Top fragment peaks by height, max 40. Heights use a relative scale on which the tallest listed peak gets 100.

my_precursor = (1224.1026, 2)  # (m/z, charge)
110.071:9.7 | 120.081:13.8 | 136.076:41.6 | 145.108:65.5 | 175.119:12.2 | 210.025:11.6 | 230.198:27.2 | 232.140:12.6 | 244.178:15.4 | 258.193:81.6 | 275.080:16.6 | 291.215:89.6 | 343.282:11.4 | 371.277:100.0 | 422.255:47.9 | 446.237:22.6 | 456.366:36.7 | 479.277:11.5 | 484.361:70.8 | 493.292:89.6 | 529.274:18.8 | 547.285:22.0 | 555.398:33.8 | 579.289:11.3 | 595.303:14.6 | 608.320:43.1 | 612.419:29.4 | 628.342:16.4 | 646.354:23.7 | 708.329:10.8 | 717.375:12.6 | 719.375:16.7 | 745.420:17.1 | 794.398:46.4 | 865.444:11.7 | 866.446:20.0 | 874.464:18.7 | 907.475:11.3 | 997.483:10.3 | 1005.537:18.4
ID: [iTRAQ4plex]-LLLAGYDDFNC[Carbamidomethyl]NIWDAMK[iTRAQ4plex]
Assignment confidence: almost certain
Next best: none in contention
Modifications: an iTRAQ 4-plex tag on the N-terminus, carbamidomethylation on C11 and an iTRAQ 4-plex tag on K18
Chemical formula: C105[13C]6H167N25[15N]2O31S2
Share of listed intensity explained: 73%
Residues whose order the peaks leave open: Y6-D8, F9-N12
Peaks accounted for: b2 (371.277) | y1 (291.215) | y3 (493.292) | b1 (258.193) | b3 (484.361) | cleaved tag (145.108) | y2 (422.255) | y5 (794.398) | y4 (608.320) | imm. Y (136.076) | a3 (456.366) | b4 (555.398) | b5 (612.419) | a1 (230.198) | b8 (1005.537) | int. NC[Carbamidomethyl] (275.080) | imm. F (120.081) | a2 (343.282) | y6 (907.475)

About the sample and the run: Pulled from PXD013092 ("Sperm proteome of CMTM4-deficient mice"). The sample was taken from Mus musculus. Sample conditions: material: sperm; itraq mix: Cmtm4 knockout and wild type. For digestion, trypsin was used. The measurements were made on Q Exactive.